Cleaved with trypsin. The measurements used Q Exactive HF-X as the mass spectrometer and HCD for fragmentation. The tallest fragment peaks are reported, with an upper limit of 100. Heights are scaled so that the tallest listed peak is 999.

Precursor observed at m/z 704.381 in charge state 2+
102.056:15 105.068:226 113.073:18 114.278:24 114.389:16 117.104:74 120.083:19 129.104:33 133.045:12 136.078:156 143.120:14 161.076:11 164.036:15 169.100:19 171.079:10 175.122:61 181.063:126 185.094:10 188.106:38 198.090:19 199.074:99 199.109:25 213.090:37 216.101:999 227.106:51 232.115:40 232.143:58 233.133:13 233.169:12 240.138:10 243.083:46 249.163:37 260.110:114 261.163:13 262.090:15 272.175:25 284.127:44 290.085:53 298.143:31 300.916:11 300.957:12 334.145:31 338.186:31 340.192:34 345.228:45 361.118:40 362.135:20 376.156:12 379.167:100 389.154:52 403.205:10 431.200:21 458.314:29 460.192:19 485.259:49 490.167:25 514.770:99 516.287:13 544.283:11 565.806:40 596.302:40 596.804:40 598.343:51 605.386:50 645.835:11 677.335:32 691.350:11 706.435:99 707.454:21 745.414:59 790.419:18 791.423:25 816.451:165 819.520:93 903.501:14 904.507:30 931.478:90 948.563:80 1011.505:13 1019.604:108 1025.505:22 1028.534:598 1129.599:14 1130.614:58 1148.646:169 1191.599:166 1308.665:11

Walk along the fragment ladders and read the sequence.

For precursor m/z 704.381 and charge 2+: neutral mass 1406.747 Da.

From the C-terminus, the y series, with water plus one proton (19.018) as its origin:
y1 175.122: +156.104 = R
y2 232.143: +57.021 = G
y3 345.228: +113.085 = L/I
y4 458.314: +113.086 = L/I
y5 605.386: +147.072 = F
y6 706.435: +101.049 = T
y7 819.520: +113.085 = L/I
y8 948.563: +129.043 = E
y9 1019.604: +71.041 = A
y10 1148.646: +129.042 = E
From the last y ion to the intact peptide (MH+): 259.11 = tentatively C(+57.02) + V, or M + Q, order unknown

b series, N-terminal residue first, counted from a proton (1.007):
b2 260.110: +259.103 = tentatively C(+57.02) + V, or M + Q, order unknown
b3 389.154: +129.044 = E
b4 460.192: +71.038 = A

These singly charged ions give only part of the sequence: [gap 259.103]EAELTFLLGR. Each L may be isoleucine.

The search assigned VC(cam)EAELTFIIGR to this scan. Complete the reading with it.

VC(cam) weighs 259.099, for the gap of 259.103.
The whole peptide comes to 1406.723 Da, against 1406.747 measured.

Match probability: 99%
Interpreted peaks: 175.122 [y1 +R] | 232.143 [y2 +G] | 345.228 [y3 +I] | 458.314 [y4 +I] | 605.386 [y5 +F] | 706.435 [y6 +T] | 819.520 [y7 +L] | 948.563 [y8 +E] | 1019.604 [y9 +A] | 1148.646 [y10 +E] | 260.110 [b2 +VC(cam)] | 389.154 [b3 +E] | 460.192 [b4 +A] | 645.835 [y11-18(2+)] | 232.115 [a2] | 490.167 [C(cam)EAE internal] | 102.056 [immonium E] | 120.083 [immonium F] | 133.045 [immonium C(cam)]
Probable co-eluting peptide: SQYPDAFLFYR (2+, m/z 703.85): 216.101 [b2] | 338.186 [y2] | 379.167 [b3] | 485.259 [y3] | 598.343 [y4] | 745.414 [y5] | 816.451 [y6] | 931.478 [y7] | 1028.534 [y8] | 1191.599 [y9]